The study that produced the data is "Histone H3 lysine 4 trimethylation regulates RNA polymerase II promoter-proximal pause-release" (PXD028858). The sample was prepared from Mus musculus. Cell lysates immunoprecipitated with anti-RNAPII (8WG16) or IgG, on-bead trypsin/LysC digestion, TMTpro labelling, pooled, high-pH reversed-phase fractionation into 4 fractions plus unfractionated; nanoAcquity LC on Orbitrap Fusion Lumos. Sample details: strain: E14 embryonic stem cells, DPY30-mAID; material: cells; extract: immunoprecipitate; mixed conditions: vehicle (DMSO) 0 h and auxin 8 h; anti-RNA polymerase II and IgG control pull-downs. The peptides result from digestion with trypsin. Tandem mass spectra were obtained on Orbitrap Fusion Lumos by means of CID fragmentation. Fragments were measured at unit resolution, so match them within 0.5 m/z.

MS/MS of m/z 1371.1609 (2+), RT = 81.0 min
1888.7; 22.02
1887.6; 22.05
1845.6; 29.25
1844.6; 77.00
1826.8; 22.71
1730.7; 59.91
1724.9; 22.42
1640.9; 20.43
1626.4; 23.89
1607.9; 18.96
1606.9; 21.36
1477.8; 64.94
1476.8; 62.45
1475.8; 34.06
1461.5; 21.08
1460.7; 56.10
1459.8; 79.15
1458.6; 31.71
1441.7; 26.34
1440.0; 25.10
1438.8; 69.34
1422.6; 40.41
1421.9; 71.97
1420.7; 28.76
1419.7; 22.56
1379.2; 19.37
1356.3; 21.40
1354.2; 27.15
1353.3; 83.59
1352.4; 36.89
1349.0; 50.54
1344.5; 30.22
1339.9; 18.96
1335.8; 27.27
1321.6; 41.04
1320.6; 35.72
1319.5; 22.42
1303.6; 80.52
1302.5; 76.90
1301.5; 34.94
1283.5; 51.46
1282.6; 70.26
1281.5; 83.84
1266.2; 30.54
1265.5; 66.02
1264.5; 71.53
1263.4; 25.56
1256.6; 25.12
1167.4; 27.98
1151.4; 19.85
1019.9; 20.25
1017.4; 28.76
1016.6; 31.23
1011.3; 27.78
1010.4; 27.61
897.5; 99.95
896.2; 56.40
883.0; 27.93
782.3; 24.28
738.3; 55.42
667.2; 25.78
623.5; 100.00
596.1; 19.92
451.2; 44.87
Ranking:
  (+304.21)-QYANDN(+0.98)GVDGVWTYDDATK(+304.21) (confidence 55%)
  (+304.21)-QYAN(+0.98)DNGVDGVWTYDDATK(+304.21) (confidence 35%)
  (+304.21)-Q(+0.98)YANDNGVDGVWTYDDATK(+304.21) (confidence 5%)
The fragments leave the site open.
Protein: Immunoglobulin G-binding protein G (spg, P06654); Protein positions: 328-346; Observed mass: 2740.307 Da
Assignments for the leading candidate:
- y3, 623.5
- y8, 1303.6
- y10, 1459.8
- b9-H2O, 1264.5
- b11, 1438.8
- b9-H2O iso1, 1265.5
- y13, 1730.7
- b5, 896.2
- y10 iso1, 1460.7
- y4, 738.3
- y1, 451.2
- b10-H2O, 1321.6
- y6, 1016.6
- b11-H2O, 1420.7
- b8, 1167.4
- b6, 1011.3
- y10-H2O, 1441.7
- b3, 667.2
- b11 iso1, 1440.0
- b12-H2O, 1606.9
- b2, 596.1
- b12-H2O iso1, 1607.9